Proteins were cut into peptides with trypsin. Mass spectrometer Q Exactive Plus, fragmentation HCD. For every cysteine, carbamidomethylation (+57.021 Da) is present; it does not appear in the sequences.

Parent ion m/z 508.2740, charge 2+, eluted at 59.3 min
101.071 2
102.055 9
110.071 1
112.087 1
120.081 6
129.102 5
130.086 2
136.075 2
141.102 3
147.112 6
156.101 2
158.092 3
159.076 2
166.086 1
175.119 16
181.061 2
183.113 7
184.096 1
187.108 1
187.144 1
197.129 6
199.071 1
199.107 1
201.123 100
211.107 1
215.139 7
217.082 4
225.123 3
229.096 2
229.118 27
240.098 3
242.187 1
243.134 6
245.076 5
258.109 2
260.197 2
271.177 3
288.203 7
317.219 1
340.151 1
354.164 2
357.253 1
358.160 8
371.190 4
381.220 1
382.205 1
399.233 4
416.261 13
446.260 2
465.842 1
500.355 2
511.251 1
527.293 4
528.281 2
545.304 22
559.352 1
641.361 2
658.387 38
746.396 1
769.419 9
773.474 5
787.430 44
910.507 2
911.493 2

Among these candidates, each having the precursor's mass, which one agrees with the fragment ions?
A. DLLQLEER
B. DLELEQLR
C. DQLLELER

DLELEQLR, listed as B.

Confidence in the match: almost certain, 99%
Marked peaks: 201.12 is a2, 787.43 is y6, 658.39 is y5, 229.12 is b2, 545.30 is y4, 175.12 is y1, 416.26 is y3, 102.06 is Imm-E, 769.42 is y6-H2O, 358.16 is b3, 215.14 is internal LE-CO, 288.20 is y2, 243.13 is internal LE, 399.23 is y3-NH3, 371.19 is internal LEQ, 527.29 is y4-H2O, 225.12 is internal LE-H2O, 158.09 is y1-NH3, 240.10 is internal EQ-H2O, 271.18 is y2-NH3, 258.11 is internal EQ, 101.07 is Imm-Q, 528.28 is y4-NH3, 641.36 is y5-NH3, 340.15 is b3-H2O, 112.09 is Imm-R-NH3, 211.11 is b2-H2O